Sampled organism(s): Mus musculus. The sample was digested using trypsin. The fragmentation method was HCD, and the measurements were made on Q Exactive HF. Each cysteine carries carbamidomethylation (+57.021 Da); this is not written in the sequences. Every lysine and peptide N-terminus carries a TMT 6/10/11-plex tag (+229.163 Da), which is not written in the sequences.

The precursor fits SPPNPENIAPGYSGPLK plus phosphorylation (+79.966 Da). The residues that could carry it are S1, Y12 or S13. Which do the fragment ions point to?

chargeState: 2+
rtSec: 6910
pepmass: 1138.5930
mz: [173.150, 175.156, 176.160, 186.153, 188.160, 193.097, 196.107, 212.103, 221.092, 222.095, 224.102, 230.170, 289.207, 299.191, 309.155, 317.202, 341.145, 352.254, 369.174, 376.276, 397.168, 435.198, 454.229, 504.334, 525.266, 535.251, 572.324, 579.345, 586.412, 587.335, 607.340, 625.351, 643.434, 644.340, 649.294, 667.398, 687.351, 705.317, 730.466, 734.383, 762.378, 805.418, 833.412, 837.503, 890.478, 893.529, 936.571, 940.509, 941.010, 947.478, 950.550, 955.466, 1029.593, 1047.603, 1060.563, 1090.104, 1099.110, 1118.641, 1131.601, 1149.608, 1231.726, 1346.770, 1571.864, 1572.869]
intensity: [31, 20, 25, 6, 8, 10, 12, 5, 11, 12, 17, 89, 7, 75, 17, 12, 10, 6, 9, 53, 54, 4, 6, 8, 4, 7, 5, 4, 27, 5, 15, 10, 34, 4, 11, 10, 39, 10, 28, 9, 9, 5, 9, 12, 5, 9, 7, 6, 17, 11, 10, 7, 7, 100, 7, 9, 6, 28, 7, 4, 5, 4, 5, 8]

b1 at 397.168, y8 at 1047.603 and y9 at 1118.641: consistent with S1, not with Y12. Putting the modification on S1 matches b1 at 397.168, y8 at 1047.603 and y9 at 1118.641; putting it on S13 does not. The modified site is S1, giving S(+79.97)PPNPENIAPGYSGPLK.

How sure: firm
Peak assignments:
193.097,int(GY-CO)
212.103,int(PN)
221.092,int(GY)
230.170,intact tag
309.155,int(PPN)
341.145,int(NPE)
369.174,a1
376.276,y1
397.168,b1
454.229,int(PENI)
525.266,int(PENIA)
535.251,int(PPNPE)
586.412,y3
607.340,b4-H3PO4
643.434,y4
649.294,int(PPNPEN)
705.317,b4
730.466,y5
893.529,y6
940.509,y16²⁺
947.478,b7-H3PO4
950.550,y7
1029.593,y8-H2O
1047.603,y8
1060.563,b8-H3PO4
1118.641,y9
1131.601,b9-H3PO4
1231.726,y10
1571.864,y13
1572.869,y13 13C